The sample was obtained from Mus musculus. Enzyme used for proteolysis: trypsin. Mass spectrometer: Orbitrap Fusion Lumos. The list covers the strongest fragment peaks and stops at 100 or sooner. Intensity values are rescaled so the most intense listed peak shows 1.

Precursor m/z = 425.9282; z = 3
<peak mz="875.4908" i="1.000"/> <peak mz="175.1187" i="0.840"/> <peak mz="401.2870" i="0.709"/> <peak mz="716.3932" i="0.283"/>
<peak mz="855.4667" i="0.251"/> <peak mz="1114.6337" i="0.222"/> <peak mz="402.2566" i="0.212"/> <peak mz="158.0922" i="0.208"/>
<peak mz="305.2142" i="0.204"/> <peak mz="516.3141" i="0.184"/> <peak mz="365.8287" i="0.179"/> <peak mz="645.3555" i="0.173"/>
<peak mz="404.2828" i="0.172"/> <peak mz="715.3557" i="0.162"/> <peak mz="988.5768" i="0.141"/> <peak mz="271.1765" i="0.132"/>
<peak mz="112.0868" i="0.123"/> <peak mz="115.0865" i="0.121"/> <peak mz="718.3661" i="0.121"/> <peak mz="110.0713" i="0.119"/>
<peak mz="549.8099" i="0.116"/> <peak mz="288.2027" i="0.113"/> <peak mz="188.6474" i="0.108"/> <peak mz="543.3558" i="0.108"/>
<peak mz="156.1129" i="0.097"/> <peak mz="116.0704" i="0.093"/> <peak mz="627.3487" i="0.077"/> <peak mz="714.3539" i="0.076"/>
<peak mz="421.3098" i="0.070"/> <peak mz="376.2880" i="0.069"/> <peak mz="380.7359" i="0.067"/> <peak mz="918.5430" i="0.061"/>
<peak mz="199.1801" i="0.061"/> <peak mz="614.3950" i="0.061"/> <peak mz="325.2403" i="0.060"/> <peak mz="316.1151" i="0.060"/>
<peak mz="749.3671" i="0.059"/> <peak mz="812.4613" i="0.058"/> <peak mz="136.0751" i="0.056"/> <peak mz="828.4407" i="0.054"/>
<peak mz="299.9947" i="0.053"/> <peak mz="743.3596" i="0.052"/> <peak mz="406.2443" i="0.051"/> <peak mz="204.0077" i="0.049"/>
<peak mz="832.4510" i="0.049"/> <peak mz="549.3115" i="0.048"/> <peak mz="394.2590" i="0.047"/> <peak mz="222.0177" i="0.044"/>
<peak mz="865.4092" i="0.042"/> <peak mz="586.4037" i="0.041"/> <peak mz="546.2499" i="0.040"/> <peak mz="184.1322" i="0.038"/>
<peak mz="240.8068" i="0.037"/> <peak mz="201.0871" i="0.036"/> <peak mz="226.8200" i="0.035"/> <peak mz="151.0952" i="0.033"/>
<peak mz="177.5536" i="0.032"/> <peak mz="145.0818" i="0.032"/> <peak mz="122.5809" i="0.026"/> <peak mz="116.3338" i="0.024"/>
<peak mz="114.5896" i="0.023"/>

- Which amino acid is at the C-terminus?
  The residue is arginine (R).

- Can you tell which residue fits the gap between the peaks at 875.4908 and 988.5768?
  Gap 113.0860: leucine or isoleucine (L/I), residue mass 113.0841.

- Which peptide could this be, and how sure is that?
  [+304.2071]-VRAEDLLR (high)

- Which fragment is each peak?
  m/z 175.1187: y1
m/z 288.2027: y2
m/z 401.2870: y3
m/z 516.3141: y4
m/z 645.3555: y5
m/z 716.3932: y6
m/z 404.2828: b1
m/z 380.7359: b4++
m/z 875.4908: b5
m/z 988.5768: b6
m/z 158.0922: y1-NH3
m/z 271.1765: y2-NH3
m/z 627.3487: y5-H2O
m/z 855.4667: y7-NH3
m/z 543.3558: b2-NH3
m/z 614.3950: b3-NH3
m/z 376.2880: a1
m/z 201.0871: int(AE)
m/z 316.1151: int(AED)
m/z 112.0868: R-NH3 immonium
m/z 305.2142: cleaved tag

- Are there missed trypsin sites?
  The count is 1, after R2.